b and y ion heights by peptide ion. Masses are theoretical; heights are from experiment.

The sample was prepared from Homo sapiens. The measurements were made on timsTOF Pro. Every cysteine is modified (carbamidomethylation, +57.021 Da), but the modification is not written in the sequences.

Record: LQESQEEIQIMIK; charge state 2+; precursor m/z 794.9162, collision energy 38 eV
242.150 (58) <b(2)>
371.193 (100) <b(3)>
458.225 (76) <b(4)>
504.321 (71) <y(4)>
632.380 (93) <y(5)>
715.326 (33) <b(6)>
844.368 (14) <b(7)>
957.452 (72) <b(8)>
1218.640 (76) <y(10)>
1347.682 (15) <y(11)>

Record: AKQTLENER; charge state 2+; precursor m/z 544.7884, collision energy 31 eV
200.139 (27) <b(2)>
304.162 (48) <y(2)>
328.198 (30) <b(3)>
418.204 (26) <y(3)>
429.246 (5) <b(4)>
547.247 (44) <y(4)>
660.331 (19) <y(5)>
761.379 (100) <y(6)>
889.437 (43) <y(7)>

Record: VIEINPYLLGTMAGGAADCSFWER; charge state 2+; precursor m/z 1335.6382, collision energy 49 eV
342.202 (67) <b(3)>
455.286 (58) <b(4)>
490.241 (90) <y(3)>
569.329 (100) <b(5)>
637.309 (30) <y(4)>
666.382 (53) <b(6)>
724.341 (12) <y(5)>
829.445 (14) <b(7)>
942.529 (25) <b(8)>
999.399 (26) <y(7)>
1055.614 (30) <b(9)>
1070.436 (51) <y(8)>
1112.635 (11) <b(10)>
1141.473 (31) <y(9)>
1198.495 (30) <y(10)>
1213.683 (28) <b(11)>
1255.516 (11) <y(11)>
1326.553 (11) <y(12)>
1415.760 (11) <b(13)>
1558.641 (43) <y(14)>
1615.663 (52) <y(15)>